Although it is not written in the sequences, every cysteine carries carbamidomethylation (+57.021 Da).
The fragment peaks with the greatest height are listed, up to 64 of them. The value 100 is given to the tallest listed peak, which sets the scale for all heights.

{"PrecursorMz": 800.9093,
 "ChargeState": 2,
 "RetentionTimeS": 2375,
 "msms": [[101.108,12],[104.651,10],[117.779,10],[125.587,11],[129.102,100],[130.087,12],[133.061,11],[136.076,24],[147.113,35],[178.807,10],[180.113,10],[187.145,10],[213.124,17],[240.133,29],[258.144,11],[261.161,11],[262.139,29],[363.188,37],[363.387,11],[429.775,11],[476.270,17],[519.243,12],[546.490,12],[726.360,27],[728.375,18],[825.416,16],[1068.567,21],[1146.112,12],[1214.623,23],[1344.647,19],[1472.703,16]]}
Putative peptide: KEEFLEVSYLTDK
Match confidence: 99%
Modified residues: none
Formula: C73H113N15O25
Calculated mass: 1599.8032 Da
Backbone bonds with an ion: 8 of 12
Measured neutral mass: 1599.804 Da
Stretches of unproven order: F4-V7, S8-Y9
Peak assignments: 147.11 y1 | 262.14 y2 | 363.19 y3 | 476.27 y4 | 726.36 y6 | 1214.62 y10 | 1472.70 y12 | 258.14 b2 | 129.10 y1-H2O | 130.09 y1-NH3 | 240.13 b2-H2O | 101.11 a1 | 261.16 int FL | 519.24 int EEFL | 136.08 imm Y

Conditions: Peptides were generated by digestion with trypsin. Instrument: Q Exactive HF; fragmentation: HCD.